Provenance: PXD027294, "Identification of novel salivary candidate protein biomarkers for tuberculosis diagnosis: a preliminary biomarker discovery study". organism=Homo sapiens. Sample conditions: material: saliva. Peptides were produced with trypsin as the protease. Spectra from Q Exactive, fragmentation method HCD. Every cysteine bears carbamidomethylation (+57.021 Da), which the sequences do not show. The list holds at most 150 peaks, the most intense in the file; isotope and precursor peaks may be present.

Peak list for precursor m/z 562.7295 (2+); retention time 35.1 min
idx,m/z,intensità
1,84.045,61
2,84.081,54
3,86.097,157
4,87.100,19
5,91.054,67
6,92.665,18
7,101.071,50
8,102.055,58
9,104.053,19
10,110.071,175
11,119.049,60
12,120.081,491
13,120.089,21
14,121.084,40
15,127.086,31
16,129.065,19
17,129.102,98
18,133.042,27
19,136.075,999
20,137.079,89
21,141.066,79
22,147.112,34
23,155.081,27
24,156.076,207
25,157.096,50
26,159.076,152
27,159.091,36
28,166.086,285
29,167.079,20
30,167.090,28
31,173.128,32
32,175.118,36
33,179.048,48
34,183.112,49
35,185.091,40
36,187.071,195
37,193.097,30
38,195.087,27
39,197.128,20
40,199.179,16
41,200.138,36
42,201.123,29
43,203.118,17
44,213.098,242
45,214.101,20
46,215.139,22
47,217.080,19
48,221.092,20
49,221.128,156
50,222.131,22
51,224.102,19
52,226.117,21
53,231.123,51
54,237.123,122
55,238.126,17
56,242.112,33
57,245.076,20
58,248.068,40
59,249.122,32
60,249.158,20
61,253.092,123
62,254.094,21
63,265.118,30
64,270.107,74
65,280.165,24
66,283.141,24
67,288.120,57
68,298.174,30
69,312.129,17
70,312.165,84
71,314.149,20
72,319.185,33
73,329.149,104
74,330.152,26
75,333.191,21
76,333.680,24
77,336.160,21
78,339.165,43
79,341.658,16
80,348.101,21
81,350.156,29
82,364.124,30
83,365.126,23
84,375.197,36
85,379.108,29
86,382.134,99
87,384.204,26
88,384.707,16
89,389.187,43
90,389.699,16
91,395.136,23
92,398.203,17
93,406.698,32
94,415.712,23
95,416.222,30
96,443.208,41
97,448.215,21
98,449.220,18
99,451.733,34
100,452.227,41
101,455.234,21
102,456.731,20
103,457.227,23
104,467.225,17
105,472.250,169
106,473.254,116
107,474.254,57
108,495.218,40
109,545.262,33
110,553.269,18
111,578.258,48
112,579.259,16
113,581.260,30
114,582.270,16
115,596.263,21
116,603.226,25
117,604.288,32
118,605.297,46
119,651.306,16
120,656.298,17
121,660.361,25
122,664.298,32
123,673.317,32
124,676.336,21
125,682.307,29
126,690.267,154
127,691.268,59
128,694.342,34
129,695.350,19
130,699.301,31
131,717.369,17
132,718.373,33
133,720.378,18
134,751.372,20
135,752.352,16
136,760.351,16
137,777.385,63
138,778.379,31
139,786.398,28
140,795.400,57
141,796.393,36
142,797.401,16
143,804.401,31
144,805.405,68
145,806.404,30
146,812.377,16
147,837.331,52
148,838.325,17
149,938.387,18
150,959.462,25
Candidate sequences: {"GETFSCMVGH": "99%"}
Precursor mass error: +1.6 ppm; Bond coverage: 7 of 9; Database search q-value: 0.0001; Residues the ladder does not order: G1-E2, S5-C6
Peak annotations: 84.045 immonium E-H2O, 102.055 immonium E, 104.053 immonium M, 110.071 immonium H, 120.081 immonium F, 121.084 immonium F iso1, 133.042 immonium C(cam), 156.076 y1, 159.076 a2, 187.071 b2, 195.087 y2-H2O, 213.098 y2, 214.101 y2 iso1, 270.107 b3-H2O, 288.120 b3, 312.165 y3, 379.108 internal-SCM, 395.136 internal-FSC, 443.208 y4, 690.267 y6, 691.268 y6 iso1, 837.331 y7, 938.387 y8